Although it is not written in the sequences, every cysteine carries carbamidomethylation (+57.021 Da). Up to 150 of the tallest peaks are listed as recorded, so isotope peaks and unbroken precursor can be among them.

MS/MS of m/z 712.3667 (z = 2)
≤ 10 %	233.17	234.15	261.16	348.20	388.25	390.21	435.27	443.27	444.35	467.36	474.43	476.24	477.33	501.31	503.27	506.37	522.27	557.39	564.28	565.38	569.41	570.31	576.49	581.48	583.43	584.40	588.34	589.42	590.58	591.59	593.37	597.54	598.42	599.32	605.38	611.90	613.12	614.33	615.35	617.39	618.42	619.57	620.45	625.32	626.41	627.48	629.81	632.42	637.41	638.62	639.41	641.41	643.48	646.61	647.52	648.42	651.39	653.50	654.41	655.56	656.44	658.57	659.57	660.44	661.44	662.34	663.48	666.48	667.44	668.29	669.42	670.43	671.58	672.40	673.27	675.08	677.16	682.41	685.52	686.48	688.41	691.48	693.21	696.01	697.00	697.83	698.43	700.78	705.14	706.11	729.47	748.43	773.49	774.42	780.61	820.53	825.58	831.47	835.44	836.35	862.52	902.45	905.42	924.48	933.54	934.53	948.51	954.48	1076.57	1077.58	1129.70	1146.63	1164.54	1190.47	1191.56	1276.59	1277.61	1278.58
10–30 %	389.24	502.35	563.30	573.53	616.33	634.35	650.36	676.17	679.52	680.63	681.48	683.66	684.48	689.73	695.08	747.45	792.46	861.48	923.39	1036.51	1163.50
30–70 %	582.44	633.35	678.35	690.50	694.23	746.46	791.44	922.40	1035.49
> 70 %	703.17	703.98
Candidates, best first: {"FLQLMIDSQNSK": "99%"}
Modified residues: none
Precursor error: +0.8 ppm
Explained intensity: 50%
Bonds covered: 9 of 11
Explained peaks: 348.20 -> y3+ +NSK, 476.24 -> y4+ +Q, 563.30 -> y5+ +S, 678.35 -> y6+ +D, 791.44 -> y7+ +I, 922.40 -> y8+ +M, 1035.49 -> y9+ +L, 1163.50 -> y10+ +Q, 582.44 -> y10++, 261.16 -> b2+ +FL, 389.24 -> b3+ +Q, 502.35 -> b4+ +L, 633.35 -> b5+ +M, 746.46 -> b6+ +I, 861.48 -> b7+ +D, 948.51 -> b8+ +S, 1076.57 -> b9+ +Q, 1277.61 -> b11+ +NS, 774.42 -> y7-NH3+, 905.42 -> y8-NH3+, 573.53 -> y10-H2O++, 615.35 -> b5-H2O+, 616.33 -> b5-NH3+, 729.47 -> b6-NH3+, 233.17 -> a2+, 605.38 -> a5+, 703.17 -> prec-H2O++, 390.21 -> b3+ M+1, 503.27 -> b4+ M+1, 564.28 -> y5+ M+1, 617.39 -> b5-NH3+ M+1, 634.35 -> b5+ M+1, 679.52 -> y6+ M+1, 747.45 -> b6+ M+1, 792.46 -> y7+ M+1, 862.52 -> b7+ M+1, 923.39 -> y8+ M+1, 1036.51 -> y9+ M+1, 1077.58 -> b9+ M+1, 1164.54 -> y10+ M+1, 1278.58 -> b11+ M+1

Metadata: Experimental condition: run type: standard; material: synthetic tryptic peptide pool. Fragmentation: CID; instrument: Orbitrap Fusion ETD. Expect fragment mass errors of up to 0.5 m/z. Sample: chemically synthesised peptides.